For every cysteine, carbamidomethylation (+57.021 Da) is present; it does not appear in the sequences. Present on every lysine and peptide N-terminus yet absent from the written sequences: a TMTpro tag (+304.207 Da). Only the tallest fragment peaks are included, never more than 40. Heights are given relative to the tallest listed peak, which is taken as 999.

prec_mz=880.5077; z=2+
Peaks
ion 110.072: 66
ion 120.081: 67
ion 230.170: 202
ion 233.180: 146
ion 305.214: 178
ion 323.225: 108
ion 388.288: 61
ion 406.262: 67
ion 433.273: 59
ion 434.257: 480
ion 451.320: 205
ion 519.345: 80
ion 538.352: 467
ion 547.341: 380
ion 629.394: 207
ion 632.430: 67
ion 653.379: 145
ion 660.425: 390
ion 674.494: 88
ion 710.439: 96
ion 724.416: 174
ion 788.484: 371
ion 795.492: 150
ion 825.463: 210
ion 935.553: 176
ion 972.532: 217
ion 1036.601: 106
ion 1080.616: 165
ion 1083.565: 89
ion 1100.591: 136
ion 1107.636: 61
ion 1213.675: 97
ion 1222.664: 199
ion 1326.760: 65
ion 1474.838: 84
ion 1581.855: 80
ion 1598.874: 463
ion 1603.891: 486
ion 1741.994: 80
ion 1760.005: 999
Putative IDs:
1. ELLQFTADSK 0.99
Mods: only the fixed ones
Elemental formula: C67[13C]14H132N14[15N]4O24
Precursor mass error: -0.3 ppm
Intensity explained: 68%
Bonds covered: 9 of 9
From protein: Complement C4-like (LOC103061759, A0A9F2R2V8)
Position in protein: 397-406
Measured neutral mass: 1759.001 Da
Order not shown by the fragments: none
Assigned peaks: {"120.081": "immonium F", "305.214": "whole tag", "406.262": "a1", "434.257": "b1", "451.320": "y1", "519.345": "a2", "538.352": "y2", "547.341": "b2", "632.430": "a3", "653.379": "y3", "660.425": "b3", "724.416": "y4", "788.484": "b4", "825.463": "y5", "935.553": "b5", "972.532": "y6", "1036.601": "b6", "1083.565": "y7-17", "1100.591": "y7", "1107.636": "b7", "1213.675": "y8", "1222.664": "b8", "1326.760": "y9", "1760.005": "p"}

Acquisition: Sampled organism(s): Python bivittatus. Sample details: material: heart ventricle tissue; mixed: pooled feeding timepoints (TMT multiplex). Proteolytic enzyme: trypsin. Note that the instrument was Q Exactive HF-X. These are deconvoluted peaks, so an ion of higher charge, the precursor included, can appear at its 1+ m/z.